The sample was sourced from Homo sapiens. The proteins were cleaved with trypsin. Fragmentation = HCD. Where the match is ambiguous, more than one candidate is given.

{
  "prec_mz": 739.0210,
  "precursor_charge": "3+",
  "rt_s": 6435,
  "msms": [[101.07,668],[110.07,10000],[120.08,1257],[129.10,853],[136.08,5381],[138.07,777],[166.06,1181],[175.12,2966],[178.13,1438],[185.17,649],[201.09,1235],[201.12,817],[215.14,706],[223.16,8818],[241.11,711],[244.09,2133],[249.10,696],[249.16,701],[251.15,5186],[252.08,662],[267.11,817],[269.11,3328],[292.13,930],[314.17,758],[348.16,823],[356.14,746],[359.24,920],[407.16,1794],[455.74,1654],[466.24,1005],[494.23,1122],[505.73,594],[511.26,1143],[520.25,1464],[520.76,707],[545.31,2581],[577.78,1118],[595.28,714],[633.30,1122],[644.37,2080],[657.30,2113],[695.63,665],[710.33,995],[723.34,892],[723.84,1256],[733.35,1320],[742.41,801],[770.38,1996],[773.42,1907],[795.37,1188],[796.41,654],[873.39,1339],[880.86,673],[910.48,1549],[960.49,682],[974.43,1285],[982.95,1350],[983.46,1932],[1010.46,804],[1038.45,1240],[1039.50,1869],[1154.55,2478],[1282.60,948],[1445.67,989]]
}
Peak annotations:
y1+ 175.12
y3+ 359.24
y5+ 545.31
y6+ 644.37
y7+ 773.42
y8+ 910.48
y8++ 455.74
y10+ 1154.55
y10++ 577.78
y11+ 1282.60
y12+ 1445.67
y12++ 723.34
y17++ 982.95
b2+ 251.15
b5+ 494.23
b6+ 657.30
b7+ 770.38
y9-H2O++ 511.26
y11-NH3++ 633.30
b3-H2O+ 348.16
a2+ 223.16
a5+ 466.24
p-NH3+++ 733.35
EA internal 201.09
QN[Deamidated] internal 244.09
EH-H2O internal 249.10
EH internal 267.11
YQ internal 292.13
EAI internal 314.17
YQN[Deamidated] internal 407.16
immonium Q 101.07
immonium H 110.07
immonium Y 136.08
y12++ iso1 723.84
y17++ iso1 983.46
What it could be:
1) HIDGAYIYQN[Deamidated]EHEVGEAIR (firm, 99%)
Modified residues: deamidation on N10 | Elemental formula: C97H143N27O33 | Intensity explained: 71% | Bonds covered: 12 of 18 | Protein match: Aldo-keto reductase family 1 member D1 (AKR1D1, P51857) | Location: 51-69 | Observed mass: 2214.041 Da